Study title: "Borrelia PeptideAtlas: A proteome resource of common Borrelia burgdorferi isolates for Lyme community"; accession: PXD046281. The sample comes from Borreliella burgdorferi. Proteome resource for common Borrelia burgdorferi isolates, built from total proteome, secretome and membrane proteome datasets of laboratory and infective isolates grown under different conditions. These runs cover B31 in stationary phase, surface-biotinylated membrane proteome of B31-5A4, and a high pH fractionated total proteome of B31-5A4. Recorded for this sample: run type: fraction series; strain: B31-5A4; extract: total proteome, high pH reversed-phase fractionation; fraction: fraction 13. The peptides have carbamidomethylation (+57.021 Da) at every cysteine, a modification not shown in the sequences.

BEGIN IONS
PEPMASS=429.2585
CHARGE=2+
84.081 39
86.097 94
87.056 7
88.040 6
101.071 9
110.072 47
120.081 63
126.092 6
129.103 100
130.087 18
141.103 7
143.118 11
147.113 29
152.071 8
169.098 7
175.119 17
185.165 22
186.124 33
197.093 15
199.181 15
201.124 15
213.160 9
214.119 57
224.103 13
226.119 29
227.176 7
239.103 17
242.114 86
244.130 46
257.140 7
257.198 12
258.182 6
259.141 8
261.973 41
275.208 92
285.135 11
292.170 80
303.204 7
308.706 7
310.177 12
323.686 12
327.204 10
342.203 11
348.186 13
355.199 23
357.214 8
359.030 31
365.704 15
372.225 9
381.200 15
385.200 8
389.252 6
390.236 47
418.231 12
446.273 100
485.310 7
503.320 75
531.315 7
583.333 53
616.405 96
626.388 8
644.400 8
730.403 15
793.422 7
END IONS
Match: KLPEN[+0.9840]KK (confidence 98%)
Modified residues: deamidation on N5
Chemical formula: C38H68N10O12
Theoretical neutral mass: 856.5018 Da
Mass error: +0.7 ppm
Intensity explained: 26%
Bond coverage: 3 of 6
Annotation: 84.081 imm(K-NH3) | 86.097 imm(L/I) | 129.103 y(1)-H2O+ | 130.087 y(1)-NH3+ | 147.113 y(1)+ | 257.198 y(2)-H2O+ | 258.182 y(2)-NH3+ | 275.208 y(2)+ | 372.225 y(3)-H2O+ | 390.236 y(3)+